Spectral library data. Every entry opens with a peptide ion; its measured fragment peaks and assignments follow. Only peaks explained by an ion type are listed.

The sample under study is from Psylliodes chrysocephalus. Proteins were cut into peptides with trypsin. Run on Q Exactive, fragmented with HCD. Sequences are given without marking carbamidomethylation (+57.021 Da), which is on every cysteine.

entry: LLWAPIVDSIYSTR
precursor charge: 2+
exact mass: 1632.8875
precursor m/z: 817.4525
# mz	Height	Annotation
1150.6107	1000	y10+
159.0916	652	immonium W
413.2548	281	b3+
575.8088	258	y10++
1221.6466	205	y11+
484.2921	195	b4+
199.1805	188	a2+
227.1754	177	b2+
940.4744	173	y8+
726.3779	137	y6+
841.4058	133	y7+
183.1492	125	int(PI-CO)
211.1442	124	int(PI)
141.1022	120	int(AP-CO)
258.1240	100	int(WA)
1407.7262	100	y12+
272.1759	92	int(LW-CO)
300.1709	91	int(LW)
371.2080	87	int(LWA)
230.1293	63	int(WA-CO)
1053.5616	62	y9+
175.1190	59	y1+
611.3301	50	y11++
136.0760	44	immonium Y
526.2656	41	y4+
169.0966	32	int(AP)
425.2408	28	int(PIVD)
456.2977	27	a4+
310.2131	27	int(PIV)
639.3491	26	y5+
1108.6378	26	b10+
Estimated confidence: 0.99